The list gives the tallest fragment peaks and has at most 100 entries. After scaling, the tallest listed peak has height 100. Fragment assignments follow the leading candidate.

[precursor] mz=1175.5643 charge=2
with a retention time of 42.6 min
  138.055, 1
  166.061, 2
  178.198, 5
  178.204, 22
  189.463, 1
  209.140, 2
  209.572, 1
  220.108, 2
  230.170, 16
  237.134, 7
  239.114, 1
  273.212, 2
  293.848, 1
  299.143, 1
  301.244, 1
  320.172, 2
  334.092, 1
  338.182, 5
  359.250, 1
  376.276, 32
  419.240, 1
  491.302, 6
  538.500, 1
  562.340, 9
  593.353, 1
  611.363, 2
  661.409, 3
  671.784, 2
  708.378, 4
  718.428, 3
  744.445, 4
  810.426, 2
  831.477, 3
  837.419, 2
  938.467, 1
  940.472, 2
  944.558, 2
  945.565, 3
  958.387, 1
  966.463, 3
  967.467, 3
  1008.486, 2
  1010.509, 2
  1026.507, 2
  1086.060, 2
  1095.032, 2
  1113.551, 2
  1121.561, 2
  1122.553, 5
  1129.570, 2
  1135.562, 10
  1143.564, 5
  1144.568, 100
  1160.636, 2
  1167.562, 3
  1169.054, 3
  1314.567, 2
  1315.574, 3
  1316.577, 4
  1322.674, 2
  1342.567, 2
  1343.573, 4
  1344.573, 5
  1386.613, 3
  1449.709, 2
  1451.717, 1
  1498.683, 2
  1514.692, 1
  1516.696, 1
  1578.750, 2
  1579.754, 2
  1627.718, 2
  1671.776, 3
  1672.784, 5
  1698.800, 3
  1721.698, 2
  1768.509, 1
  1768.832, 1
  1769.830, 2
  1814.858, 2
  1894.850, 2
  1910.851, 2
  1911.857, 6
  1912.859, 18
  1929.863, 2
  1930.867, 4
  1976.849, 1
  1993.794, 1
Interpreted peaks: 209.140: a2 | 230.170: tag ion | 237.134: b2 | 320.172: b3-H2O | 338.182: b3 | 359.250: y1-NH3 | 376.276: y1 | 419.240: b4-H2O | 491.302: y2 | 562.340: y3 | 593.353: b5 | 661.409: y4 | 671.784: b11++ | 708.378: b6 | 744.445: y5-CH4SO | 831.477: y6-CH4SO | 837.419: b7 | 938.467: a8 | 944.558: y7-CH4SO | 966.463: b8 | 967.467: b8 iso1 | 1143.564: precursor-CH4SO++ | 1160.636: y9-CH4SO | 1314.567: a11 | 1315.574: a11 iso1 | 1316.577: a11 iso2 | 1342.567: b11 | 1449.709: y11-CH4SO | 1578.750: y12-CH4SO | 1579.754: y12-CH4SO iso1 | 1910.851: b17-CH4SO
Interpretation: VHTVRDEEC[Carbamidomethyl]SELSM[Oxidation]VADK[TMT6plex]
Estimated probability: 99%
Modified residues: carbamidomethylation on C9, oxidation on M14 and a TMT 6/10/11-plex tag on K18 | Explained intensity: 33% | Bonds covered: 11 of 17 | Neutral mass: 2349.114 Da | Order taken from the database: V1-H2, V4-R5, C9-E11, L12-M14

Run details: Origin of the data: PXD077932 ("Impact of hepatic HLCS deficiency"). Material from Mus musculus was analysed. Study of how liver-specific loss of the biotin ligase Hlcs, which removes all biotin-dependent carboxylation, changes the liver proteome. Livers of 24 h fasted Hlcs floxed mice injected with eGFP (control) or iCre virus were pooled in one TMT 10-plex set and fractionated into 24 fractions. Sample conditions: run type: fraction series; material: liver; genotype: Hlcs floxed; time: 24 h fasted; tmt mix: eGFP-injected control and iCre-injected Hlcs liver knockout; fraction: 13. Digestion enzyme: trypsin. Precursors were fragmented using HCD; instrument: Orbitrap Fusion Lumos.